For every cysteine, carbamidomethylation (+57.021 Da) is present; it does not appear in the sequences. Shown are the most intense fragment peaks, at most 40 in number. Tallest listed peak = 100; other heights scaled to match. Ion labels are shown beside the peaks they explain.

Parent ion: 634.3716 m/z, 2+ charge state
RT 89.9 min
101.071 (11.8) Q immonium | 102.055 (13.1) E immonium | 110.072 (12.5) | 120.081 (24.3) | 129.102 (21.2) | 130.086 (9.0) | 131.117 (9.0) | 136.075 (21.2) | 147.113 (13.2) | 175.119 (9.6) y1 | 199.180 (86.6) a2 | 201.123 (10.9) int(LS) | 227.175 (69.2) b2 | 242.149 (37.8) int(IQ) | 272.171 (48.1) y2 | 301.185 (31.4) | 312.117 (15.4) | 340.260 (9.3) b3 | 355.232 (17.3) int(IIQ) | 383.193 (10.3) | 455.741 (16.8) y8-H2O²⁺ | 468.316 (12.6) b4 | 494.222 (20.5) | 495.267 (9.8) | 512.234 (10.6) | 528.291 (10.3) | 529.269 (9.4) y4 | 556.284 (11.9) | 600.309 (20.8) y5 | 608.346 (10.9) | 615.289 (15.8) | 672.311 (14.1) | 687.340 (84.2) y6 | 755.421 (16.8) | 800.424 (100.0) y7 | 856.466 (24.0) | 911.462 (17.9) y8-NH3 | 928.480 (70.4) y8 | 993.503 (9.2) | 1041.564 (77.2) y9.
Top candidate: IIIQLSAQEPR (prob. 0.99)
Elemental formula: C56H98N16O17
Calculated monoisotopic mass: 1266.7296 Da
Precursor error: -0.7 ppm
Cleavages seen: 8 of 10
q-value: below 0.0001

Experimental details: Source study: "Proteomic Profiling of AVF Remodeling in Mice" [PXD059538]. The biological material was derived from Mus musculus. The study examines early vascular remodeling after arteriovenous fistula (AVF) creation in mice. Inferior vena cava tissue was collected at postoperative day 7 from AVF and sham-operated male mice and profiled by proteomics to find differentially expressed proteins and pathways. Proteolysis was carried out with trypsin. Acquisition instrument: Q Exactive HF.